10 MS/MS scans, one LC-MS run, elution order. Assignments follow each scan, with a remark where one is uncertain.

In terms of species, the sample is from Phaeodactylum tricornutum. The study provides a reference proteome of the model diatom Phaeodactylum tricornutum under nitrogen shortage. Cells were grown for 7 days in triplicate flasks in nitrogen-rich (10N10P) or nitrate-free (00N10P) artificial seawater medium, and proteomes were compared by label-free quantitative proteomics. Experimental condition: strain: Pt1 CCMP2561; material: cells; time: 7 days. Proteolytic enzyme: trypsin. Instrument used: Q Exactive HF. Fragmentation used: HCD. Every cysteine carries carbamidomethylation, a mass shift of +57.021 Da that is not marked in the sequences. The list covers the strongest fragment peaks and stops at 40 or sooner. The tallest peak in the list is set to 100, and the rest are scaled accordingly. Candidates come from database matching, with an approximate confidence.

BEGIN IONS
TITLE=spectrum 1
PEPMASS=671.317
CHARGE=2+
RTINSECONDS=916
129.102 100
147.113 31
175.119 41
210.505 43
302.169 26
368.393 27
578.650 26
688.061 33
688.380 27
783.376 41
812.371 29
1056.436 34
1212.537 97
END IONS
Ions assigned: 175.119 = y1 +R, 812.371 = y7, 1056.436 = y9 +ED, 1212.537 = y11 +GV
Best match: KGVEDASCVGYR at M+1
Est. probability: 0.90
Intensity explained: 36%; Taxon: Phaeodactylum tricornutum; Neutral mass: 1340.619 Da (M+1 peak)

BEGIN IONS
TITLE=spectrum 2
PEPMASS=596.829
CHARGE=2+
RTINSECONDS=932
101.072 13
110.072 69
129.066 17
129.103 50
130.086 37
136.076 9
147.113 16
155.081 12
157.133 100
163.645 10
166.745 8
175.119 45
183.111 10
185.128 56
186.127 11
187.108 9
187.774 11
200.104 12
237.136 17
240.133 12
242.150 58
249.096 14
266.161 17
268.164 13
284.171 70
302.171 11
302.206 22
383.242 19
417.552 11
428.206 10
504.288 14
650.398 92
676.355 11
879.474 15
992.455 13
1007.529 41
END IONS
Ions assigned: 147.113 = y1 +K, 284.171 = y2 +H, 383.242 = y3 +V, 650.398 = y6 +PGI, 879.474 = y8 +DN, 1007.529 = y10 +GA, 185.128 = b2 +LA, 242.150 = b3 +G, 129.103 = y1-H2O, 130.086 = y1-NH3, 266.161 = y2-H2O, 157.133 = a2, 101.072 = internal AG-CO, 129.066 = internal AG, 155.081 = internal PG, 200.104 = internal AGA, 237.136 = internal VH, 268.164 = internal PGI, 110.072 = imm H
Best match: LAGADNPGIVHK at M+1
Est. probability: 0.99
Intensity explained: 76%; Taxon: Phaeodactylum tricornutum; Neutral mass: 1191.643 Da (M+1 peak)

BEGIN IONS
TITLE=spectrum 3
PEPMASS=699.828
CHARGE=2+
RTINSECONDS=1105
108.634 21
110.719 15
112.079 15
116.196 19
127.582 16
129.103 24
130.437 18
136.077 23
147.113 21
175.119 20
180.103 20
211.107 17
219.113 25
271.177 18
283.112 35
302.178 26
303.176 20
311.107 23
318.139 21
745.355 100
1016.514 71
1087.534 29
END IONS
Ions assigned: 175.119 = y1 +R, 745.355 = y7, 1016.514 = y10 +GTL, 1087.534 = y11 +A, 311.107 = b2 +M[Oxidation]Y, 283.112 = a2, 136.077 = imm Y
Best match: M[Oxidation]YAGTLPTNNGSR at M+1
Est. probability: 0.80
Neutral mass: 1397.641 Da (M+1 peak)

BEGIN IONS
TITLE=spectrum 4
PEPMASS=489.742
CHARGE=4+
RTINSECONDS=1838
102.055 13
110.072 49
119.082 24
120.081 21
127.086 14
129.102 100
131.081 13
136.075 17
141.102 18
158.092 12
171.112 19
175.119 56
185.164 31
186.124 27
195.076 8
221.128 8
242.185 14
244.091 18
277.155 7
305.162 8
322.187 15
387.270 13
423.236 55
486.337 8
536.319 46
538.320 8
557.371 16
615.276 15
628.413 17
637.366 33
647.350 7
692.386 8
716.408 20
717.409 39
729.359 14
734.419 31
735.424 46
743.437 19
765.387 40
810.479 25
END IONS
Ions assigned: 175.119 = y1 +R, 387.270 = y3 +LV, 486.337 = y4 +V, 557.371 = y5 +A, 628.413 = y6 +A, 743.437 = y7 +D, 158.092 = y1-NH3, 102.055 = imm E, 110.072 = imm H, 120.081 = imm F
Best match: TQSAEGHFSEHDAAVLVR at M+2
Est. probability: 0.90
Intensity explained: 24%; Taxon: Phaeodactylum tricornutum; Neutral mass: 1954.939 Da (M+2 peak)

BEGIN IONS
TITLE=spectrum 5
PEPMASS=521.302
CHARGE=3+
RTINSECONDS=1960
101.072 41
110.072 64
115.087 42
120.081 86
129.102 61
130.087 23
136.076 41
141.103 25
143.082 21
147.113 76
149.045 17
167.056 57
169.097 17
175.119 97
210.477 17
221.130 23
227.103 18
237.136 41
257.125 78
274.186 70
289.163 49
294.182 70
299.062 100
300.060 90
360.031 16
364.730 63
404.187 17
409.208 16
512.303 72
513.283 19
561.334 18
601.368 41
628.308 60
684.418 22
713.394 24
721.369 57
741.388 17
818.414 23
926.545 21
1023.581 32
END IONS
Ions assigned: 175.119 = y1 +R, 274.186 = y2 +V, 684.418 = y6, 926.545 = y8 +EL, 512.303 = y9(2+) +P, 143.082 = b2 +AA, 257.125 = b3 +N, 115.087 = a2
Best match: AANLPAPELANKPVR at M+1
Est. probability: 0.99
Intensity explained: 24%; Taxon: Phaeodactylum tricornutum; Neutral mass: 1560.884 Da (M+1 peak)

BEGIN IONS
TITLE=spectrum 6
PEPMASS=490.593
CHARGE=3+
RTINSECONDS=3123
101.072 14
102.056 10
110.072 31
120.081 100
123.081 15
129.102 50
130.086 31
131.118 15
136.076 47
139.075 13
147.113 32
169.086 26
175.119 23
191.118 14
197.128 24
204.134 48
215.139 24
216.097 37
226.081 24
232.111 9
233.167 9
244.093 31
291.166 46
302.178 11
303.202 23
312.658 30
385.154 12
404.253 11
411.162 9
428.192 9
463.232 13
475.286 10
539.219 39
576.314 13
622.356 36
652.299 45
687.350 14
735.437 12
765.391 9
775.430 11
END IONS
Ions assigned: 147.113 = y1 +K, 204.134 = y2 +G, 303.202 = y3 +V, 463.232 = y4 +C, 576.314 = y5 +L, 411.162 = b4, 539.219 = b5 +Q, 652.299 = b6 +L, 765.391 = b7 +L, 129.102 = y1-H2O, 130.086 = y1-NH3, 687.350 = y6-NH3, 101.072 = imm Q, 110.072 = imm H
Best match: DGTHQLLQLCVGK at M+1
Est. probability: 0.99
Intensity explained: 38%; Taxon: Phaeodactylum tricornutum; Neutral mass: 1468.757 Da (M+1 peak)

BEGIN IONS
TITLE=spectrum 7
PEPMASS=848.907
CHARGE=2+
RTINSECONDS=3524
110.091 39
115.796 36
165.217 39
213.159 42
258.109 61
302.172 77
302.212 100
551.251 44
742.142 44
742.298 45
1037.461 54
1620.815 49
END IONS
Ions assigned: 551.251 = y5, 1037.461 = y9, 213.159 = b2 +IV
Best match: IVAM[Oxidation]LDSWNVSDSSR at M+1
Est. probability: 0.60
Neutral mass: 1695.799 Da (M+1 peak)

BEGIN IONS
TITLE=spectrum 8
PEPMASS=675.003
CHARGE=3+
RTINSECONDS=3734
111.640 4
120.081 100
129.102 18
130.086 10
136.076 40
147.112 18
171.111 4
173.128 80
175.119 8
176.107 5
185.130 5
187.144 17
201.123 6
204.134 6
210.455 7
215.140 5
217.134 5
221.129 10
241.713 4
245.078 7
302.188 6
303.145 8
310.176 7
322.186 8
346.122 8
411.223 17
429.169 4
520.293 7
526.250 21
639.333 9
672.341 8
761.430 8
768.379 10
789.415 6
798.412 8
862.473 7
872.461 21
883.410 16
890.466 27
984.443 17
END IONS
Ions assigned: 147.112 = y1 +K, 310.176 = y2 +Y, 411.223 = y3 +T, 526.250 = y4 +D, 639.333 = y5 +I, 768.379 = y6 +E, 883.410 = y7 +D, 984.443 = y8 +T, 201.123 = b2 +SI, 520.293 = b4 +YR, 789.415 = b7 +PTA, 890.466 = b8 +T, 129.102 = y1-H2O, 130.086 = y1-NH3, 872.461 = b8-H2O, 173.128 = a2, 761.430 = a7, 862.473 = a8, 245.078 = internal DE, 346.122 = internal TDE, 120.081 = imm F, 136.076 = imm Y
Best match: SIYRPTATFTDEIDTYK at M+2
Est. probability: 0.99
Intensity explained: 79%; Taxon: Phaeodactylum tricornutum; Neutral mass: 2021.987 Da (M+2 peak)

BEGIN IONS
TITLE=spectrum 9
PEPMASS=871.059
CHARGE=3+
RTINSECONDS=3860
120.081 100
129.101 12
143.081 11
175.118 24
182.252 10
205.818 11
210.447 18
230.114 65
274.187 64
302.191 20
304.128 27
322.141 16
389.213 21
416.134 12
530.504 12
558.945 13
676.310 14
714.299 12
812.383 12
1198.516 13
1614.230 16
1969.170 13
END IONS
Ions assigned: 175.118 = y1 +R, 274.187 = y2 +V, 389.213 = y3 +D, 812.383 = y13(2+), 322.141 = b3 +SSF, 304.128 = b3-H2O, 230.114 = internal TQ, 120.081 = imm F
Best match: SSFLSDADYHHLTQCETLDDVR at M+2
Est. probability: 0.60
Neutral mass: 2610.155 Da (M+2 peak)

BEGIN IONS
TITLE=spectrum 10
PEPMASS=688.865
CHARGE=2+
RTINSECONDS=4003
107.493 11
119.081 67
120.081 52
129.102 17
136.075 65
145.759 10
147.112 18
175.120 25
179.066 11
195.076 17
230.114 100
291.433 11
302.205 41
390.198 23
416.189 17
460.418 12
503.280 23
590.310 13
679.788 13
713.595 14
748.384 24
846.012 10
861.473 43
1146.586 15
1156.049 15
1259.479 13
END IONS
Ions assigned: 147.112 = y1 +K, 390.198 = y4 +GEG, 503.280 = y5 +L, 590.310 = y6 +S, 748.384 = y8 +SA, 861.473 = y9 +L, 230.114 = b2 +TQ, 416.189 = b3 +W, 129.102 = y1-H2O
Best match: TQWVLSASLGEGK at M+1
Est. probability: 0.99
Intensity explained: 41%; Taxon: Phaeodactylum tricornutum; Neutral mass: 1375.715 Da (M+1 peak)